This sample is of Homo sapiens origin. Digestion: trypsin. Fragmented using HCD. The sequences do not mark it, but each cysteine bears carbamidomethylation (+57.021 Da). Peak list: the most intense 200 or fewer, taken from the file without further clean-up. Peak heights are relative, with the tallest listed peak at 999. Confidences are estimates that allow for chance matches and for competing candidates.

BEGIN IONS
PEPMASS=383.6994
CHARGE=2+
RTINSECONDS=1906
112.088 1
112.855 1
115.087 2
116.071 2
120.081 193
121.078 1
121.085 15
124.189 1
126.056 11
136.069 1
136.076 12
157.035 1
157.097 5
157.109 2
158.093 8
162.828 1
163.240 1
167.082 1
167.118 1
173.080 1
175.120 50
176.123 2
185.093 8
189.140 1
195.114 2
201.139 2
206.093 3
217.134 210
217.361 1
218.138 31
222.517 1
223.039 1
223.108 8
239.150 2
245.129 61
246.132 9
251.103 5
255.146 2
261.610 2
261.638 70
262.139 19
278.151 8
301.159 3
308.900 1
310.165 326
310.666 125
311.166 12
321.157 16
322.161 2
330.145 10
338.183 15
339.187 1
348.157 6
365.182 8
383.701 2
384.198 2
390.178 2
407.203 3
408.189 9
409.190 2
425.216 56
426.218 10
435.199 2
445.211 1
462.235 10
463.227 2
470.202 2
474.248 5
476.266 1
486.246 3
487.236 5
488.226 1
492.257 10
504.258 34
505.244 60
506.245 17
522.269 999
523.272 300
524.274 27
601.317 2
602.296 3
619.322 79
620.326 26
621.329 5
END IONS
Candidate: FPPSYR - confident, 99%
Monoisotopic mass: 765.3810 Da
Error: +4.3 ppm
Explained intensity: 97%
Backbone bonds with an ion: 5 of 5
Species: Homo sapiens
Measured neutral mass: 765.384 Da
Residues whose order the peaks leave open: none
Marked peaks:
mz,ion
175.120,y1 +R
338.183,y2 +Y
425.216,y3 +S
522.269,y4 +P
261.638,y4++
619.322,y5 +P
310.165,y5++
245.129,b2 +FP
157.109,y1-H2O
158.093,y1-NH3
321.157,y2-NH3
407.203,y3-H2O
408.189,y3-NH3
504.258,y4-H2O
505.244,y4-NH3
601.317,y5-H2O
602.296,y5-NH3
301.159,y5-H2O++
217.134,a2
383.701,precursor++
157.097,int PS-CO
167.082,int PS-H2O
167.118,int PP-CO
185.093,int PS
195.114,int PP
223.108,int SY-CO
251.103,int SY
330.145,int PSY-H2O
348.157,int PSY
445.211,int PPSY
112.088,imm(R-NH3)
120.081,imm(F)
136.076,imm(Y)
121.085,imm(F) M+1
176.123,y1 M+1
218.138,a2 M+1
246.132,b2 M+1
262.139,y4++ M+1
310.666,y5++ M+1
311.166,y5++ M+2
322.161,y2-NH3 M+1
339.187,y2 M+1
409.190,y3-NH3 M+1
426.218,y3 M+1
506.245,y4-NH3 M+1
523.272,y4 M+1
524.274,y4 M+2
620.326,y5 M+1
621.329,y5 M+2